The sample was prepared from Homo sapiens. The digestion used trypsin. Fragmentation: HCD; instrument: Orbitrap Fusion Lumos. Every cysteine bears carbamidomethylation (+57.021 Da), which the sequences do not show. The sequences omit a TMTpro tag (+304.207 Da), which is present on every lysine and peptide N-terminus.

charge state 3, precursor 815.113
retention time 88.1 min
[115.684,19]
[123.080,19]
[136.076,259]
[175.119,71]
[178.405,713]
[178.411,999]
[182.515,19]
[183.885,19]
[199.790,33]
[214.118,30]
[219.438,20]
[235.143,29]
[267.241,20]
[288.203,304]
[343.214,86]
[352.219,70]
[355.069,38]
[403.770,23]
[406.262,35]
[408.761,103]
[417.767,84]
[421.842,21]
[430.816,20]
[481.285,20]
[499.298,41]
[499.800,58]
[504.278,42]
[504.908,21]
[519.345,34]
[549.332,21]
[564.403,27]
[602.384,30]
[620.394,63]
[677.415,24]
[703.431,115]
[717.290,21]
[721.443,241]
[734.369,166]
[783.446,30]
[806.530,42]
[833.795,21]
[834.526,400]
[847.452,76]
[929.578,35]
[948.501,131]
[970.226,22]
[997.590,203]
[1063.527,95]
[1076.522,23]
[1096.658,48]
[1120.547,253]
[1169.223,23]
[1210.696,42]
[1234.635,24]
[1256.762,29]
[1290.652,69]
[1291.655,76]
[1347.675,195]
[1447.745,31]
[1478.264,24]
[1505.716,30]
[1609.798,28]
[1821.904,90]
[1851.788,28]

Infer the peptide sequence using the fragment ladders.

The precursor, m/z 815.113 with charge state 3+, has neutral mass 2442.317 Da.

Take water plus a proton (19.018) as the start and read the y series from the C-terminus:
y1 175.119: +156.101 = R
y2 288.203: +113.084 = L/I
y4 504.278: +216.075 = a mass that would fit D + T, or E + S
y6 734.369: +230.091 = a mass that would fit E + T, or M + V
y7 847.452: +113.083 = L/I
y8 948.501: +101.049 = T
y9 1063.527: +115.026 = D
y10 1120.547: +57.020 = G
y12 1290.652: +170.105 = a mass that would fit A + V, or G + L/I
y13 1347.675: +57.023 = G
y15 1609.798: +262.123 = a mass that would fit V + Y
From the final y ion to the full peptide (MH+): 833.53 = a gap (residues unknown)

The b-ion series, read from the N-terminus, with a start of 1.007 (one proton):
b1 406.262: +405.255 = T with the terminal +304.21
b2 519.345: +113.083 = L/I
b3 620.394: +101.049 = T
b4 721.443: +101.049 = T
b5 834.526: +113.083 = L/I
b6 997.590: +163.064 = Y
b7 1096.658: +99.068 = V
b 1210.696: +114.038 = maybe N, or G + G

Given the precursor mass, the b ion at 1210.696 and the y ion at 1290.652 break bonds that are 57.02 apart: G
Given the precursor mass, the b ion at 1210.696 and the y ion at 1120.547 break bonds that are 113.09 apart: L/I

Combined: TLTTLYVGGLGDTL<230.091><216.075>LR. These steps give only the mass of each gap. Read L as L or I.

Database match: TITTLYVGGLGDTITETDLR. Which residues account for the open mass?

TE accounts for the 230.091 gap (calc. 230.090).
TD accounts for the 216.075 gap (calc. 216.075).
Peptide mass: 2442.318 Da (calculated).

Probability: 99%
Ions assigned: 175.12 -> y1 | 288.20 -> y2 | 504.28 -> y4 | 734.37 -> y6 | 847.45 -> y7 | 948.50 -> y8 | 1063.53 -> y9 | 1120.55 -> y10 | 1290.65 -> y12 | 1347.68 -> y13 | 1609.80 -> y15 | 406.26 -> b1 | 519.35 -> b2 | 620.39 -> b3 | 721.44 -> b4 | 834.53 -> b5 | 997.59 -> b6 | 1096.66 -> b7 | 1210.70 -> b9 | 602.38 -> b3-H2O | 703.43 -> b4-H2O | 806.53 -> a5 | 214.12 -> internal VGG | 136.08 -> imm Y | 1291.66 -> y12 13C